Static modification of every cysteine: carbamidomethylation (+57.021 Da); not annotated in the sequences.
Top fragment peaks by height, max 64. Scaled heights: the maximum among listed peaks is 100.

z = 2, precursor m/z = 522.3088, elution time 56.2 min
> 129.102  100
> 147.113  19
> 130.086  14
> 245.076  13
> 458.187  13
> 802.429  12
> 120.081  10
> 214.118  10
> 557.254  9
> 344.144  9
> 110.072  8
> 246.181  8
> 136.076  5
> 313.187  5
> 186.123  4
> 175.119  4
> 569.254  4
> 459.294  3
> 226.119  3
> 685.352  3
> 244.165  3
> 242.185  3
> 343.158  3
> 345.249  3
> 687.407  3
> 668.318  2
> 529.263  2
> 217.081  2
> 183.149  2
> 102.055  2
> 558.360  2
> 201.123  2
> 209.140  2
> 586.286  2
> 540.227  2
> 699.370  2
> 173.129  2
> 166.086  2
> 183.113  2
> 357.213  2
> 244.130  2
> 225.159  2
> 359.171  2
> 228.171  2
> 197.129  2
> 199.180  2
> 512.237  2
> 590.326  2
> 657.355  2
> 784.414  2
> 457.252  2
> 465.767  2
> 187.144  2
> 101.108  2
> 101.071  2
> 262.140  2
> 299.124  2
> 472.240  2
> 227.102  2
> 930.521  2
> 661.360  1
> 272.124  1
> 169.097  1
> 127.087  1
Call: LKDEVNVVK
Probability correct: 99%
Modified residues: none | Formula: C46H82N12O15 | Calculated monoisotopic mass: 1042.6023 Da | Precursor mass error: +0.8 ppm | Share of listed intensity explained: 63% | Bonds covered: 8 of 8 | Protein match: Eukaryotic translation initiation factor 3 subunit C (eIF3c, A1ZAX1) | Residues: 450-458 | Taxon: Drosophila melanogaster | Precursor neutral mass: 1042.603 Da
Peak identities:
> 129.102  100 y1-H2O
> 147.113  19 y1
> 130.086  14 y1-NH3
> 245.076  13 unassigned
> 458.187  13 internal DEVN
> 802.429  12 y7
> 120.081  10 unassigned
> 214.118  10 unassigned
> 557.254  9 unassigned
> 344.144  9 internal DEV
> 110.072  8 unassigned
> 246.181  8 y2
> 136.076  5 unassigned
> 313.187  5 internal VNV
> 186.123  4 unassigned
> 175.119  4 unassigned
> 569.254  4 unassigned
> 459.294  3 y4
> 226.119  3 unassigned
> 685.352  3 unassigned
> 244.165  3 unassigned
> 242.185  3 b2
> 343.158  3 internal EVN
> 345.249  3 y3
> 687.407  3 y6
> 668.318  2 unassigned
> 529.263  2 unassigned
> 217.081  2 unassigned
> 183.149  2 unassigned
> 102.055  2 Imm-E
> 558.360  2 y5
> 201.123  2 unassigned
> 209.140  2 unassigned
> 586.286  2 unassigned
> 540.227  2 unassigned
> 699.370  2 b6
> 173.129  2 unassigned
> 166.086  2 unassigned
> 183.113  2 unassigned
> 357.213  2 b3
> 244.130  2 unassigned
> 225.159  2 b2-NH3
> 359.171  2 unassigned
> 228.171  2 y2-H2O
> 197.129  2 unassigned
> 199.180  2 unassigned
> 512.237  2 unassigned
> 590.326  2 unassigned
> 657.355  2 unassigned
> 784.414  2 y7-H2O
> 457.252  2 y8-NH3++
> 465.767  2 y8++
> 187.144  2 unassigned
> 101.108  2 Imm-K
> 101.071  2 unassigned
> 262.140  2 unassigned
> 299.124  2 unassigned
> 472.240  2 internal KDEV
> 227.102  2 unassigned
> 930.521  2 y8
> 661.360  1 unassigned
> 272.124  1 unassigned
> 169.097  1 unassigned
> 127.087  1 unassigned

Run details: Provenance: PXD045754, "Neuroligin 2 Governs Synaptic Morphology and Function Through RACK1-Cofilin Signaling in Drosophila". Organism: Drosophila melanogaster. Sample details: extract: affinity pull-down. The proteins underwent trypsin digestion. Instrument and fragmentation method: Q Exactive, HCD.